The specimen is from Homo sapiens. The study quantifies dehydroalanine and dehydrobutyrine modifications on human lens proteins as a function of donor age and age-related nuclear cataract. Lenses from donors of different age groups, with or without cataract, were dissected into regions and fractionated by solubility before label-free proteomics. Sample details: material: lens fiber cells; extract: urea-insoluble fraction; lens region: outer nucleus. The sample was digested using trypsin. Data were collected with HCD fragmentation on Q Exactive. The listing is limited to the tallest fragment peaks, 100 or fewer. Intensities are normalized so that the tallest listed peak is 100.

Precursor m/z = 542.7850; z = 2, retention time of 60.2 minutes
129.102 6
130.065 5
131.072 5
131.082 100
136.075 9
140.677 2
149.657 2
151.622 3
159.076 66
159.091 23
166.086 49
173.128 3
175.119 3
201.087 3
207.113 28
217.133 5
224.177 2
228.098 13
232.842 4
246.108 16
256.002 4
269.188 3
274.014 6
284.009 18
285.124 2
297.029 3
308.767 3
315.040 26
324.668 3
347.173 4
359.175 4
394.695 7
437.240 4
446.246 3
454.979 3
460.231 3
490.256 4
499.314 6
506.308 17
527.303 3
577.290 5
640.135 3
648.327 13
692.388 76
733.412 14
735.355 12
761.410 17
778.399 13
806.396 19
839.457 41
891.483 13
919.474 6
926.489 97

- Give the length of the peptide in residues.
  9 amino acid residues.

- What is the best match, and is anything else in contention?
  SASFWRAIF - 0.99

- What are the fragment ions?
  - a2, 131.082
- b2, 159.076
- imm W, 159.091
- y1, 166.086
- b3-H2O, 228.098
- b3, 246.108
- b6-H2O++, 359.175
- b7-H2O++, 394.695
- y8-H2O++, 490.256
- y4, 506.308
- int SFWR, 577.290
- y5, 692.388
- b6, 735.355
- a7, 778.399
- b7, 806.396
- y6, 839.457
- a8, 891.483
- b8, 919.474
- y7, 926.489